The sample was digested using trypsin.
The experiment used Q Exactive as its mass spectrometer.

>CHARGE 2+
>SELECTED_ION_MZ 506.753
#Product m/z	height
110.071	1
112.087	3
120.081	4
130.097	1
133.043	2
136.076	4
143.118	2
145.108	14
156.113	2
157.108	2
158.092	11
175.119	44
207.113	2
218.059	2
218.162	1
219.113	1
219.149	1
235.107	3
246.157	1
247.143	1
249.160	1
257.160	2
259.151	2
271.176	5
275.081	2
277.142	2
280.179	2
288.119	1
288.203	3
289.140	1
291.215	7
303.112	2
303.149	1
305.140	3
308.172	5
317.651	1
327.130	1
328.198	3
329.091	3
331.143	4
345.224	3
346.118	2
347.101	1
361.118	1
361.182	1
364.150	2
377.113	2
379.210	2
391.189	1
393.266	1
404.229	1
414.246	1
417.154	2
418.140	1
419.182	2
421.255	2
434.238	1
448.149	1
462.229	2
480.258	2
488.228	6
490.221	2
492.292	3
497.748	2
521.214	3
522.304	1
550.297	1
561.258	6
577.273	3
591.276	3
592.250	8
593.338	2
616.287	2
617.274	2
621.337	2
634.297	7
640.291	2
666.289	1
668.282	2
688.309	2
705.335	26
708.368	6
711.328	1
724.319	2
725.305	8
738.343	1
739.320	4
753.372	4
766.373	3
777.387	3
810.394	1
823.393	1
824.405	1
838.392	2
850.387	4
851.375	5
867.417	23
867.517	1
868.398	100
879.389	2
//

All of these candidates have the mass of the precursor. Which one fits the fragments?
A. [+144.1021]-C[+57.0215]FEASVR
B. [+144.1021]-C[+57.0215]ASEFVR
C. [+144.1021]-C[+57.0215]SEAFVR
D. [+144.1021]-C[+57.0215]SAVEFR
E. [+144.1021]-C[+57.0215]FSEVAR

Candidate C, [+144.1021]-C[+57.0215]SEAFVR. Ion types: b and y; matched: 5 for A, 8 for B, 10 for C, 6 for D and 7 for E.

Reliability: very likely
Identified fragments: 112.09 (imm R-NH3), 120.08 (imm F), 133.04 (imm C(cam)), 145.11 (intact tag), 157.11 (y1-H2O), 158.09 (y1-NH3), 175.12 (y1), 257.16 (y2-NH3), 277.14 (a1), 288.12 (internal-SEA), 305.14 (b1), 404.23 (y3-NH3), 421.26 (y3), 492.29 (y4), 497.75 (p-H2O++), 521.21 (b3), 592.25 (b4), 621.34 (y5), 708.37 (y6), 711.33 (a5), 739.32 (b5), 810.39 (a6), 838.39 (b6)